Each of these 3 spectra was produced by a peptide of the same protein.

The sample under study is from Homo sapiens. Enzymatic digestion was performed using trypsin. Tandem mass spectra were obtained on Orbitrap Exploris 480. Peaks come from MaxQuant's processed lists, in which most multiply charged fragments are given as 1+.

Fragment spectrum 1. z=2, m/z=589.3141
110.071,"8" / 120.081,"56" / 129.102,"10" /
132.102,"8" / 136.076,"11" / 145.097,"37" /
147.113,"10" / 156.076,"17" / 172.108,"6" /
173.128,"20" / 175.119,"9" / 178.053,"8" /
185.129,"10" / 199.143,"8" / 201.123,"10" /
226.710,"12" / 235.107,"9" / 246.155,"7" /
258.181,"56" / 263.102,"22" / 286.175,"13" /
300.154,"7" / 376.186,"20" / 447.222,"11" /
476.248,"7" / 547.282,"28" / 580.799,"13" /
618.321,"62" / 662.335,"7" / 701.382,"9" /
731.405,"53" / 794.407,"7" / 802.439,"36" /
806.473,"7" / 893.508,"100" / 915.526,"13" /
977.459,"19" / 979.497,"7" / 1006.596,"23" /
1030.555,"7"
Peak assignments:
mz,ion
120.081,F immonium
175.119,y1
185.129,int LA
235.107,a2
246.155,y2
263.102,b2
300.154,int DLA
376.186,b3
447.222,b4
476.248,y4
547.282,y5
580.799,p-NH3^2
618.321,y6
731.405,y7
802.439,y8
915.526,y9
1030.555,y10
Peptide matches: {"FDLALAATEAR": "very high"}

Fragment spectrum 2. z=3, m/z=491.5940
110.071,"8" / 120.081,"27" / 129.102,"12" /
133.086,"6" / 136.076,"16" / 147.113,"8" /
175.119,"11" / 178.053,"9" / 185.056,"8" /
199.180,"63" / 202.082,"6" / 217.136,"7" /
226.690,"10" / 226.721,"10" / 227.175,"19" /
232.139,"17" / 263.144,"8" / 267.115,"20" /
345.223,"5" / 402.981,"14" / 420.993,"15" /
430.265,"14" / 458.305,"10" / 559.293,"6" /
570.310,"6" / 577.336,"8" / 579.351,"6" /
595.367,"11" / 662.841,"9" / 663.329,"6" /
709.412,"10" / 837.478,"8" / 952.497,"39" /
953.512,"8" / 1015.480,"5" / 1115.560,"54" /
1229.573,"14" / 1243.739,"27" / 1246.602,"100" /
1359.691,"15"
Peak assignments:
mz,ion
110.071,H immonium
136.076,Y immonium
175.119,y1
199.180,a2
227.175,b2
232.139,y2
345.223,y3
458.305,y4
595.367,y5
709.412,y6
837.478,y7
952.497,y8
1015.480,b8
1115.560,y9
1229.573,y10-NH3
1246.602,y10
1359.691,y11
Peptide matches: {"IIMYDQNHLLGR": "very high"}

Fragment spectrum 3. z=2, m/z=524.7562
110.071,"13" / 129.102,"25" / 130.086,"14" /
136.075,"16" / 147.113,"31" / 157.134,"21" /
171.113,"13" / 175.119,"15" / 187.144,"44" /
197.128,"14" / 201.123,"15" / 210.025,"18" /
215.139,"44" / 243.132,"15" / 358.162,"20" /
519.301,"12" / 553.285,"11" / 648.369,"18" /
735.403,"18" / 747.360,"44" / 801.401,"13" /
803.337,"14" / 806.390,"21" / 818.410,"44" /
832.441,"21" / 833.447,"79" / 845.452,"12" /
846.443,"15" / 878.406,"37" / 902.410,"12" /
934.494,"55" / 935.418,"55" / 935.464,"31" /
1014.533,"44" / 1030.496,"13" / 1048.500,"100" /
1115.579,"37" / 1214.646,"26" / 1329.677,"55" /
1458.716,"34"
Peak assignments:
mz,ion
110.071,H immonium
129.102,y1-H2O
130.086,y1-NH3
147.113,y1
171.113,b2
553.285,y4
747.360,y6
803.337,b7
878.406,y7
902.410,b8
935.418,y8
Peptide matches: {"LGMGHC[Carbamidomethyl]FVK": "very high"}

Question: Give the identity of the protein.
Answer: RNA polymerase-associated protein CTR9 homolog (CTR9, Q6PD62).

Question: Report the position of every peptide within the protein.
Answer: IIMYDQNHLLGR (123-134), LGMGHCFVK (202-210), FDLALAATEAR (805-815).

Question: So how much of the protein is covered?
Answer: Together they cover 32 out of 1173 residues (3%).